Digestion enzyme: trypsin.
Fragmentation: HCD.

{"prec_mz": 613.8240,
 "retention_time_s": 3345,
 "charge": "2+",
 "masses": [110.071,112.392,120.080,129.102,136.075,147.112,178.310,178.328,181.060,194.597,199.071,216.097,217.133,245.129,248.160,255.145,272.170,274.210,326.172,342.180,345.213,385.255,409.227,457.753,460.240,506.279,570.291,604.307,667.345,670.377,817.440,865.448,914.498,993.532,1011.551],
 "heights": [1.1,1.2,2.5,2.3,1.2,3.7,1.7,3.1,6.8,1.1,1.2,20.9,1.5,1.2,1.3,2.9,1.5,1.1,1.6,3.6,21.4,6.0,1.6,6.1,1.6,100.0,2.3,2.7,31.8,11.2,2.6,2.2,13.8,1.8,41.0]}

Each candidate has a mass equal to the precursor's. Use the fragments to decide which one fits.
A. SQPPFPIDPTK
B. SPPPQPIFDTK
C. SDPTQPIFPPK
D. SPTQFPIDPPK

A
In terms of matched b and y ions, the counts are 12 for A, 3 for B, 1 for C and 1 for D.

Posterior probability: 0.99
Peak identities:
ion	m/z
y1	147.112
y2	248.160
y3	345.213
y4	460.240
y6	670.377
y7	817.440
y7(2+)	409.227
y8	914.498
y8(2+)	457.753
y9	1011.551
y9(2+)	506.279
b2	216.097
y1-H2O	129.102
y9-H2O	993.532
b2-NH3	199.071
int(PF-CO)	217.133
int(PF)	245.129
int(PID)	326.172
int(PPF)	342.180
int(PFPID)	570.291
int(PPFPID)	667.345
immonium F	120.080